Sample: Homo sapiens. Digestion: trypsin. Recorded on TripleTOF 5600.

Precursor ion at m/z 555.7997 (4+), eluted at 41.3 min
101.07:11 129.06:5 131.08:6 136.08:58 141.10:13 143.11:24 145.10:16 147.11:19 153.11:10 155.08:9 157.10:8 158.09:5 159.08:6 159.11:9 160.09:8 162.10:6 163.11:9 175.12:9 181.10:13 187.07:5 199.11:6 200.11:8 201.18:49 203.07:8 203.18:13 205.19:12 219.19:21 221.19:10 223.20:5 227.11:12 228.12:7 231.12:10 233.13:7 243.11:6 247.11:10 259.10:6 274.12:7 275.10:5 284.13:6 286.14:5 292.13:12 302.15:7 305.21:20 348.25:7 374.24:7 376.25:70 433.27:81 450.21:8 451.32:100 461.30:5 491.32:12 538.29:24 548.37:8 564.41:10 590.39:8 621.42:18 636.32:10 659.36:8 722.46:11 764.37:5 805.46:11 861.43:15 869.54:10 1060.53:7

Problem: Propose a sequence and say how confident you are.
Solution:
1. [iTRAQ8plex]-AGPESDAQYQFTGIK[iTRAQ8plex] 99%

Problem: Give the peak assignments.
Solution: 101.07 (imm Q) | 136.08 (imm Y) | 155.08 (int(GP)) | 187.07 (int(DA)) | 203.07 (int(SD)) | 292.13 (int(QY)) | 348.25 (a1) | 376.25 (b1) | 433.27 (b2) | 451.32 (y1) | 564.41 (y2) | 621.42 (y3) | 659.36 (b4) | 861.43 (b6) | 869.54 (y5) | 1060.53 (b8)